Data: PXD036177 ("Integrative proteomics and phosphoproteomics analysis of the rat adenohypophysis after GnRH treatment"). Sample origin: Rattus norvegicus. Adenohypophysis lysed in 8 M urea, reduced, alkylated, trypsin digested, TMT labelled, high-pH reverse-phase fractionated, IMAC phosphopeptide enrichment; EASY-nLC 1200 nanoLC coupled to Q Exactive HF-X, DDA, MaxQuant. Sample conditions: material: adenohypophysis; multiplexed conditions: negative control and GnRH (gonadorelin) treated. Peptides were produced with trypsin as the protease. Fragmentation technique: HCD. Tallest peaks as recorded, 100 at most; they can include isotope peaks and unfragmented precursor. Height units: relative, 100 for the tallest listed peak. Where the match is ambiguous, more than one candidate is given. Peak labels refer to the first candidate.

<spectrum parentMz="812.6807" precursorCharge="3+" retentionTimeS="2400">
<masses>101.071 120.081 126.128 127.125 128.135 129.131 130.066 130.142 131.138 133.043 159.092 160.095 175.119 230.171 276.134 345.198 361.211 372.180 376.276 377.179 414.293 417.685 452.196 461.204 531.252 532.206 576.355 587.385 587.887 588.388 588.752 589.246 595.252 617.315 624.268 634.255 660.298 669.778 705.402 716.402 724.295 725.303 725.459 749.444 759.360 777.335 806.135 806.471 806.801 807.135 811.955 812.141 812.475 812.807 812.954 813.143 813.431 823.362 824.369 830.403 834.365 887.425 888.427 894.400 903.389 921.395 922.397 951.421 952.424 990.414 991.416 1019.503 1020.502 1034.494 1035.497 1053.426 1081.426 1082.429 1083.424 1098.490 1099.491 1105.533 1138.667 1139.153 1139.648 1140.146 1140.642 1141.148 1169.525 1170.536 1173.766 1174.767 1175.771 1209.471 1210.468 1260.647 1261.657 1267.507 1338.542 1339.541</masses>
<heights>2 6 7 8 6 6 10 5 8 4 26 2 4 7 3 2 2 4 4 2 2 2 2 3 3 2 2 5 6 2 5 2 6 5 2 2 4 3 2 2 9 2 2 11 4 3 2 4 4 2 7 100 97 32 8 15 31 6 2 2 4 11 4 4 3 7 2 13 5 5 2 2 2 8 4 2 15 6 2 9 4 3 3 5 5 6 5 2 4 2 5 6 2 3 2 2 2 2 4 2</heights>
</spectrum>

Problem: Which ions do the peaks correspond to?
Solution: [(101.071, "Imm-Q"), (120.081, "Imm-F"), (126.128, "reporter ion"), (127.125, "reporter ion"), (128.135, "reporter ion"), (129.131, "reporter ion"), (130.142, "reporter ion"), (131.138, "reporter ion"), (133.043, "Imm-C(cam)"), (159.092, "Imm-W"), (160.095, "Imm-W iso1"), (175.119, "y1"), (230.171, "intact tag"), (276.134, "int AFG"), (345.198, "b1"), (377.179, "y3"), (531.252, "y5-CH4SO"), (595.252, "y5"), (617.315, "b4"), (660.298, "y6-CH4SO"), (724.295, "y6"), (725.303, "y6 iso1"), (759.360, "y7-CH4SO"), (777.335, "b5"), (823.362, "y7"), (824.369, "y7 iso1"), (830.403, "y8-CH4SO"), (834.365, "b6"), (887.425, "y9-CH4SO"), (888.427, "y9-CH4SO iso1"), (894.400, "y8"), (903.389, "b7-H2O"), (921.395, "b7"), (922.397, "b7 iso1"), (951.421, "y9"), (952.424, "y9 iso1"), (1034.494, "y10-CH4SO"), (1035.497, "y10-CH4SO iso1"), (1053.426, "a8"), (1081.426, "b8"), (1082.429, "b8 iso1"), (1083.424, "b8 iso2"), (1098.490, "y10"), (1099.491, "y10 iso1"), (1105.533, "y11-CH4SO"), (1169.525, "y11"), (1170.536, "y11 iso1"), (1267.507, "b9"), (1338.542, "b10"), (1339.541, "b10 iso1")]

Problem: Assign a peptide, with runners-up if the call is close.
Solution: (+229.16)-DQGSC(+57.02)GSC(+57.02)WAFGAVEAM(+15.99)SDR
ID confidence: 0.99
Also possible: none close

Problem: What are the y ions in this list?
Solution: y1, y3, y5, y6, y7, y8, y9, y10 and y11.

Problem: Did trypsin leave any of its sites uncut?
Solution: It has none.

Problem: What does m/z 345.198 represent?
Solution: Peak at m/z 345.198, assigned b1: the first residue (D), charge 1+.